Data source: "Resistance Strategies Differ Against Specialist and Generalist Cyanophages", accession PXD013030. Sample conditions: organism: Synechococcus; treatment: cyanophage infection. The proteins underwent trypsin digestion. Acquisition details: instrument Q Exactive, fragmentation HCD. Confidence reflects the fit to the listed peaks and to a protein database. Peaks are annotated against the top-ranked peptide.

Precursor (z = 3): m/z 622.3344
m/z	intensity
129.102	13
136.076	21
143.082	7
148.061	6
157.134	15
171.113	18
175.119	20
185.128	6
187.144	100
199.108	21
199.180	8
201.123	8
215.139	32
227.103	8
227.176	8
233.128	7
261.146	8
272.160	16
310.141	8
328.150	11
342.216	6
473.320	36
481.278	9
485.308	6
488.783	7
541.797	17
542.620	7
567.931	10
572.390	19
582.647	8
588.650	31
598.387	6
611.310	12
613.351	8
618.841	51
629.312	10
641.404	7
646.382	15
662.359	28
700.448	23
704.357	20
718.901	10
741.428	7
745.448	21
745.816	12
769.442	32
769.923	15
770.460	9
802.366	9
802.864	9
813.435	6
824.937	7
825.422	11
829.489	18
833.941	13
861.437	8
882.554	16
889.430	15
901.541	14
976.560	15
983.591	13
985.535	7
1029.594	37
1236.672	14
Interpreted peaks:
175.119: y1 +R
473.320: y4 +GLK
572.390: y5 +V
700.448: y6 +Q
829.489: y7 +E
976.560: y8 +F
488.783: y8(2+)
1236.672: y10 +PY
618.841: y10(2+)
662.359: y11(2+) +S
718.901: y12(2+) +L
833.941: y14(2+) +ET
588.650: y15(3+) +P
199.108: b2 +TP
328.150: b3 +E
629.312: b6 +TLS
889.430: b8 +PY
342.216: y6-NH3(2+)
824.937: y14-H2O(2+)
310.141: b3-H2O
611.310: b6-H2O
171.113: a2
861.437: a8
136.076: Y immonium
Proposed sequence: TPETLSPYFEQVGLKR
How sure: very high, 99%
Also possible: none
Molecular formula: C85H133N21O26 | Mass error: +4.4 ppm | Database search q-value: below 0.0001